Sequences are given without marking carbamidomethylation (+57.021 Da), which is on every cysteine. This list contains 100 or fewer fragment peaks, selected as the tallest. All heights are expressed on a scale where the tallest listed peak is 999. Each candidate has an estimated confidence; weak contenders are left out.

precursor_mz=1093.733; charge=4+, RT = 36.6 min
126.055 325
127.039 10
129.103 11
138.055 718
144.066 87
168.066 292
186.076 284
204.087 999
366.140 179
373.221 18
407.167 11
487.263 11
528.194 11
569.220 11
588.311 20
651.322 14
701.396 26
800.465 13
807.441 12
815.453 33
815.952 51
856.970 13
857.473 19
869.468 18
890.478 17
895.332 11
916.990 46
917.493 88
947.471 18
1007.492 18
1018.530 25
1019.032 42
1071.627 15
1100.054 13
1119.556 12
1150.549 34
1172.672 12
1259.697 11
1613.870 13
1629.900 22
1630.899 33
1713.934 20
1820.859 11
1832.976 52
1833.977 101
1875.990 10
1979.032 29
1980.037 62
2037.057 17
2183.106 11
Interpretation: GKANSTGTLVITNPTR with an N-glycan of about 2741 Da, composition not settled, taking the precursor as the M+1 isotope peak [high]
Identified fragments: HexNAc fragment = 138.055, HexNAc fragment = 144.066, HexNAc-2H2O = 168.066, HexNAc-H2O = 186.076, HexNAc = 204.087, HexHexNAc = 366.140, y3 = 373.221, y4 = 487.263, Hex2HexNAc = 528.194, y5 = 588.311, y6 = 701.396, y7 = 800.465, Y0 2+ = 815.453, Y0 2+ isotope = 815.952, Y1 2+ = 916.990, Y1 2+ isotope = 917.493, Y2 2+ = 1018.530, Y2 2+ isotope = 1019.032, y10 = 1071.627, y11 = 1172.672, y12 = 1259.697, Y0 = 1629.900, Y0 isotope = 1630.899, Y1 = 1832.976, Y1 isotope = 1833.977, Y1+Fuc = 1979.032, Y1+Fuc isotope = 1980.037

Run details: Proteins reduced (DTT), alkylated (iodoacetamide), trypsin digested twice, desalted on C18/HLB; intact glycopeptides enriched by Oasis MAX and/or ZIC-HILIC in different orders; some treated with exoglycosidases; LC-MS/MS on Orbitrap Fusion Lumos with stepped collision energy. Conditions of this sample: organism: Mus musculus; material: brain; treatment: sialidase. Digest: trypsin. Spectra were acquired by HCD fragmentation; the instrument was Orbitrap Fusion Lumos.